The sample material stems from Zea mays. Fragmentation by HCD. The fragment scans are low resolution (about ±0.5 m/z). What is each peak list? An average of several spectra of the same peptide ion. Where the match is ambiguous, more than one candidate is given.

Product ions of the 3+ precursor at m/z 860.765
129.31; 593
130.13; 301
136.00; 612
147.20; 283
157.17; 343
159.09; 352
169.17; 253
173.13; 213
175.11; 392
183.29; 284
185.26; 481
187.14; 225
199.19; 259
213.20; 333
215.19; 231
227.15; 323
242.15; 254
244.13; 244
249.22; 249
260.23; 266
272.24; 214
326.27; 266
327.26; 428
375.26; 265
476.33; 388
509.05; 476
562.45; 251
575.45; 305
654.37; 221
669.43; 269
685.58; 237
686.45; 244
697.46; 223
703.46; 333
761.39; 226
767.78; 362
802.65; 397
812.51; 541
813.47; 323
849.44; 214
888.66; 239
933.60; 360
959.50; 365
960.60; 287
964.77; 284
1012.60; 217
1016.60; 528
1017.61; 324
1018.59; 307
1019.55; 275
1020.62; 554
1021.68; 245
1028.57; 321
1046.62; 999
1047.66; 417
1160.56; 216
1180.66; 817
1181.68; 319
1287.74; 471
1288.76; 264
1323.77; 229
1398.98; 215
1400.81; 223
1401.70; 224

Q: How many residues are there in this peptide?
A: It contains 23 residues.

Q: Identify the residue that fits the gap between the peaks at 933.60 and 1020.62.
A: The distance between the peaks is 87.02, which fits the residue mass of serine (S), 87.03.

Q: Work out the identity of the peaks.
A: 147.20 [y1+]; 260.23 [y2+]; 327.26 [b3+]; 375.26 [y3+]; 476.33 [y4+]; 575.45 [y5+]; 686.45 [y6-NH3+]; 697.46 [b6+]; 703.46 [y6+]; 767.78 [y14++]; 802.65 [y7+]; 812.51 [b7+]; 813.47 [b7+ iso1]; 933.60 [y8+]; 959.50 [b8+]; 960.60 [b8+ iso1]; 1020.62 [y9+]; 1021.68 [y9+ iso1]; 1028.57 [b9-H2O+]; 1046.62 [b9+]; 1047.66 [b9+ iso1]; 1180.66 [y10+]; 1181.68 [y10+ iso1]; 1287.74 [b12+]; 1288.76 [b12+ iso1]; 1400.81 [b13+]; 1401.70 [b13+ iso1]

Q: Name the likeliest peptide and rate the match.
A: GIREQLDFSPSGIC[+57.0215]SMVQVTDLK
Probability: 0.99

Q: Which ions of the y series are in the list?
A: y1, y2, y3, y4, y5, y6, y7, y8, y9, y10 and y14.

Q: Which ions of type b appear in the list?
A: b3, b6, b7, b8, b9, b12 and b13.

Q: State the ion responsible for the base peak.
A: What appears at m/z 1046.62 is b9+, namely the first 9 residues (GIREQLDFS), charge 1+.

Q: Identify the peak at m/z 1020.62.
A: The ion y9+ gives the peak at m/z 1020.62; it corresponds to the last 9 residues (SMVQVTDLK), charge 1+.